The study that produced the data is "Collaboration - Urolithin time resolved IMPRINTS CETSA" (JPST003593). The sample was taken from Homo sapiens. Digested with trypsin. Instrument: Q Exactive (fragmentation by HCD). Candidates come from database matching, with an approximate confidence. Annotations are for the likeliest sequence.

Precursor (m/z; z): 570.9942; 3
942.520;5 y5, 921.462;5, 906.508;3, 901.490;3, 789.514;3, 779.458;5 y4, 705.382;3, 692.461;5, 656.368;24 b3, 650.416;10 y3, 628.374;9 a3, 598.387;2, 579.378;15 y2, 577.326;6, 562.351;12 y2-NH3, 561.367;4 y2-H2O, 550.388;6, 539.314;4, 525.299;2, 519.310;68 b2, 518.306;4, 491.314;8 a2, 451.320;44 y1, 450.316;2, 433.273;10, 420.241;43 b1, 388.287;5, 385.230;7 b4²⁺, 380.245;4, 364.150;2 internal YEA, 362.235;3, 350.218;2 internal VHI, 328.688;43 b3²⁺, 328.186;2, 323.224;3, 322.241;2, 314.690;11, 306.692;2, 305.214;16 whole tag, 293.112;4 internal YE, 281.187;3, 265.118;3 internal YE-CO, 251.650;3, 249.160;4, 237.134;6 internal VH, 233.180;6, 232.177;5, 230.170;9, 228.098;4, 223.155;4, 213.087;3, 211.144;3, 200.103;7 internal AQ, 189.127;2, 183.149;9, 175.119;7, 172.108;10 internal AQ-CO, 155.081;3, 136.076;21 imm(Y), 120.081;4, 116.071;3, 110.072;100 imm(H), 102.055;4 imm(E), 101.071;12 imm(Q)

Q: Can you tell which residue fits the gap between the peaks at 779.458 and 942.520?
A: The residue mass of tyrosine (Y) is 163.063, which matches the gap of 163.062.

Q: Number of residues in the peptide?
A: Peptide length = 9 residues.

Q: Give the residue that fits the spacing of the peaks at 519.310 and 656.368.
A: The peaks are 137.058 apart, matching histidine (H) with residue mass 137.059.

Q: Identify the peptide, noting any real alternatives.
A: (+304.21)-DVHIYEAQK(+304.21)
Posterior probability: 0.99

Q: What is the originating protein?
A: Protein N-lysine methyltransferase METTL21A (METTL21A, Q8WXB1), residues 203 to 211.